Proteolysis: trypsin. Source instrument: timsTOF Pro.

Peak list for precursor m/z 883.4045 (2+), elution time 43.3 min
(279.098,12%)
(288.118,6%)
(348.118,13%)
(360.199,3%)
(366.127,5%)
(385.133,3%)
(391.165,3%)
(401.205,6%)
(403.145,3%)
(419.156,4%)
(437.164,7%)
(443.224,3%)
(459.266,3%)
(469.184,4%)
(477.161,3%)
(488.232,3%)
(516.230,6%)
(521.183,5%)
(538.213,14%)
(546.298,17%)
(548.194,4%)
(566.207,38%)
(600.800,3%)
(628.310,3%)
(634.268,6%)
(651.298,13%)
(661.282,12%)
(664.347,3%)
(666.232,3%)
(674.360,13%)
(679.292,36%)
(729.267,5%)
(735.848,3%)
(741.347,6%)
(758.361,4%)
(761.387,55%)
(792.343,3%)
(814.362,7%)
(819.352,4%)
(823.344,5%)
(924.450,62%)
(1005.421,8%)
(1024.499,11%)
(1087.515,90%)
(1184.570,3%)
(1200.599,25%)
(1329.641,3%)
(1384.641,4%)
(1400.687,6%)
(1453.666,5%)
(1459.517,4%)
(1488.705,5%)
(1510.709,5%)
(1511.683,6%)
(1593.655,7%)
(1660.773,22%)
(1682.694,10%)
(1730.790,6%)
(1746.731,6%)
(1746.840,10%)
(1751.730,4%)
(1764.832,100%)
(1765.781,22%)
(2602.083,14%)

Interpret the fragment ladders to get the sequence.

Neutral mass 1764.794 Da (precursor m/z 883.4045, 2+).

y series read C-terminus first; origin at water plus a proton (19.018):
y 360.199: +341.181 = an unread stretch
y 459.266: +99.067 = V
y 546.298: +87.032 = S
y 674.360: +128.062 = Q
y 761.387: +87.027 = S
y 924.450: +163.063 = Y
y 1087.515: +163.065 = Y
y 1200.599: +113.084 = L/I
y 1329.641: +129.042 = E
y 1400.687: +71.046 = A
MH+ - last y ion: 365.11 = an unread stretch

b series, reading in from the N-terminus, initial value a proton (1.007):
b2 279.098: +278.091 = possibly D + Y, or F + M, or M + M(+15.99)
b3 366.127: +87.029 = S
b4 437.164: +71.037 = A
b5 566.207: +129.043 = E
b6 679.292: +113.085 = L/I
b8 1005.421: +326.129 = maybe Y + Y

Reading, N- to C-terminus: <gap 278.091>SAELYYSQSV<gap 341.181> (unresolved stretches are given as masses). Any L could be I.

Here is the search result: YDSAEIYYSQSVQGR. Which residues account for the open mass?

YD weighs 278.090, for the gap of 278.091.
QGR weighs 341.181, for the gap of 341.181.
Calculated mass 1764.795 Da; observed 1764.794 Da.

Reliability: 0.99
Fragment matches: {"b2": 279.098, "internal-SAE": 288.118, "b3-H2O": 348.118, "y3": 360.199, "b3": 366.127, "internal-SAEI": 401.205, "internal-DSAE": 403.145, "b4-H2O": 419.156, "b4": 437.164, "internal-QSVQ": 443.224, "y4": 459.266, "a5": 538.213, "y5": 546.298, "b5-H2O": 548.194, "b5": 566.207, "y10^2": 600.800, "a6": 651.298, "b6-H2O": 661.282, "y6": 674.360, "b6": 679.292, "y13-NH3^2": 735.848, "y7": 761.387, "y8": 924.450, "b8": 1005.421, "y9": 1087.515, "y10": 1200.599, "y11": 1329.641, "y12": 1400.687}